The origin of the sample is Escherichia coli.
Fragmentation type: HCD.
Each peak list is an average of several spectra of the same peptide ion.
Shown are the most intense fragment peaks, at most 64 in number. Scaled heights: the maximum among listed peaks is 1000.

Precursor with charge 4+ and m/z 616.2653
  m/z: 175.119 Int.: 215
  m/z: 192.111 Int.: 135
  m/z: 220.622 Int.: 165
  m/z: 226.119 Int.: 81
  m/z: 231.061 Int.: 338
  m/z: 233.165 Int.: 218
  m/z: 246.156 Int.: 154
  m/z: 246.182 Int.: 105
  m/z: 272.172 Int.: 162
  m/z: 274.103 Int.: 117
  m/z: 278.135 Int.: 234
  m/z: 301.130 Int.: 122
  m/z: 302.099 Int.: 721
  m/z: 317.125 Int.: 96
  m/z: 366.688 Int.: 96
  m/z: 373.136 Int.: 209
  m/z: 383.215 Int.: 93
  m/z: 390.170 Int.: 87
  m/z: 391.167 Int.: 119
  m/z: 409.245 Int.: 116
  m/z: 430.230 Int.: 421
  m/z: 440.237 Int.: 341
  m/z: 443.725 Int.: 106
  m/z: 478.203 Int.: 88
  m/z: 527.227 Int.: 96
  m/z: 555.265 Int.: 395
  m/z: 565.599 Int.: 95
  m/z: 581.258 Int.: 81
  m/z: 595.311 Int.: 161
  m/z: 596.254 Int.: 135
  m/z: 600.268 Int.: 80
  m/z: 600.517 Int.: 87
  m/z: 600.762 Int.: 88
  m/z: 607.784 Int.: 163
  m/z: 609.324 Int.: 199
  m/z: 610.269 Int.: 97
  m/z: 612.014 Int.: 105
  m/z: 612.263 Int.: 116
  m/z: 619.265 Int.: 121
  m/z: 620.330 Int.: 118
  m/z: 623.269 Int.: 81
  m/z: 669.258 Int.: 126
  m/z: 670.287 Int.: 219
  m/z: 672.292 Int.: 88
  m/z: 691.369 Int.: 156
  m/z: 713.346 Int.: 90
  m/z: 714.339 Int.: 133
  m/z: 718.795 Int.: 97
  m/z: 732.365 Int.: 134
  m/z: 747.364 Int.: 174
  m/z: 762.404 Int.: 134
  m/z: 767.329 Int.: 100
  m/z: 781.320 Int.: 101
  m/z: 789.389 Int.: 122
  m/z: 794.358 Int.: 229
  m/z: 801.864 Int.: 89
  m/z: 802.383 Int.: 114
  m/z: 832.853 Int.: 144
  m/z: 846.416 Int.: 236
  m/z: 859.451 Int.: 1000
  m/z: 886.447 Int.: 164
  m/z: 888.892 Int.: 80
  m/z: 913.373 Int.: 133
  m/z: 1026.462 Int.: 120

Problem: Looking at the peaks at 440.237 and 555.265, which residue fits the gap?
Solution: gap=115.028; residue=asparagine (N) with deamidation; residue mass=115.027

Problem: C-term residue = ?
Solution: Arginine, written R.

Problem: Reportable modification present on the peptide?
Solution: Yes. The peptide carries the following: oxidation on M1, carbamidomethylation on C5, carbamidomethylation on C8 and deamidation on N16.

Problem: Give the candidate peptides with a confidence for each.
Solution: M[+15.9949]ELHC[+57.0215]PQC[+57.0215]QHVLDQDN[+0.9840]GHAR
How sure: near certain

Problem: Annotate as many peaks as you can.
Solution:
175.119: y(1)
192.111: y(3)^2+
220.622: y(4)^2+
246.156: y(2)
278.135: y(5)^2+
383.215: y(3)
390.170: b(3)
391.167: y(7)-NH3^2+
440.237: y(4)
527.227: b(4)
555.265: y(5)
600.268: prec-CH4SO^4+
600.517: prec-CH4SO^4+ isotope
600.762: prec-CH4SO^4+ 2nd isotope
612.014: prec-NH3^4+
612.263: prec-NH3^4+ isotope
623.269: b(5)-CH4SO
669.258: b(10)^2+
670.287: y(6)
718.795: b(11)^2+
767.329: y(13)-NH3^2+
781.320: y(7)-NH3
832.853: b(13)^2+
913.373: y(8)
1026.462: y(9)

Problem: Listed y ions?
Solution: y1, y2, y3, y4, y5, y6, y8 and y9.